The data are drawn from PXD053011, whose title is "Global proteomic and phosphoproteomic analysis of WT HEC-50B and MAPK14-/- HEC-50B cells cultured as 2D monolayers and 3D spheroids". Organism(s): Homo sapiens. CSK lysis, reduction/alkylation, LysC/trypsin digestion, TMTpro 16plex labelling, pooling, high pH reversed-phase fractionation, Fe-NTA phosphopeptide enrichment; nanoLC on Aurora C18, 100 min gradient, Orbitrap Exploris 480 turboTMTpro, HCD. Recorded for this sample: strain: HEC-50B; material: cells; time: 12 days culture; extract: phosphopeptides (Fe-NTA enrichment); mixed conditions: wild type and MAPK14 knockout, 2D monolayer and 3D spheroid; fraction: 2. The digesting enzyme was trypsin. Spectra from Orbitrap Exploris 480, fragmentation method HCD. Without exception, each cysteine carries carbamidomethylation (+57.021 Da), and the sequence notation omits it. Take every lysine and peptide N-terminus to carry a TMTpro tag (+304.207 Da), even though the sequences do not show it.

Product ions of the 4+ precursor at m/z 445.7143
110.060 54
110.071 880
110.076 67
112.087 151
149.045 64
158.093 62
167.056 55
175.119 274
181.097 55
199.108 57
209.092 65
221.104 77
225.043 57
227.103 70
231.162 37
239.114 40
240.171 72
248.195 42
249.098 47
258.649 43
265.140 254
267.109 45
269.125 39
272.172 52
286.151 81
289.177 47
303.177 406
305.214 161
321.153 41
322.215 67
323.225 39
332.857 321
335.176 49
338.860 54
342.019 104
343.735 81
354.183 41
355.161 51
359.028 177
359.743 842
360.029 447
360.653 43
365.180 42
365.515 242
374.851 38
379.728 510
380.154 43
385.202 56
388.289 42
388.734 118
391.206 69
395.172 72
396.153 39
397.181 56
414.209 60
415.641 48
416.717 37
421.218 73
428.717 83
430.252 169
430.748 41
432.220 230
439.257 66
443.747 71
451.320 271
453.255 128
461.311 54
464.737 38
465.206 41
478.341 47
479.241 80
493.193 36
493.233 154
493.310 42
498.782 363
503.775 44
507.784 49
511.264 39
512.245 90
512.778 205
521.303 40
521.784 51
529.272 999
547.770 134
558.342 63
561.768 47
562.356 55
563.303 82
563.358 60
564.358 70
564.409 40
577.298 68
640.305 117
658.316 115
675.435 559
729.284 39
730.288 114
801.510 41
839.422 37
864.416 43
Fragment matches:
imm(H): 110.07
imm(R-NH3): 112.09
y1-NH3: 158.09
y1: 175.12
int EP-CO: 199.11
int EP-H2O: 209.09
int EP: 227.10
b1^2: 231.16
int EH-CO: 239.11
int EH-H2O: 249.10
y4^2: 265.14
int EH: 267.11
y2-NH3: 286.15
y2: 303.18
cleaved tag: 305.21
b3-H3PO4^2: 322.22
int PEQ: 355.16
b6^3: 374.85
b4-H3PO4^2: 379.73
int EHE: 396.15
y3-H2O: 414.21
parent-H3PO4^4: 421.22
b4^2: 428.72
y3: 432.22
b1: 461.31
b5^2: 493.23
y4-H2O: 511.26
y4-NH3: 512.25
b6-H3PO4^2: 512.78
y4: 529.27
b6^2: 561.77
b7-H3PO4^2: 577.30
y5-H2O: 640.31
y5: 658.32
Best candidate: RLS[Phospho]DEHEPEQR
Posterior probability: 99%
Modified residues: phosphorylation on S3; Chemical formula: C64[13C]7H116N21[15N]2O28P; Calculated monoisotopic mass: 1778.8273 Da; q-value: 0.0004; Protein: Lariat debranching enzyme (DBR1, Q9UK59); Residues: 512-522; Measured neutral mass: 1778.828 Da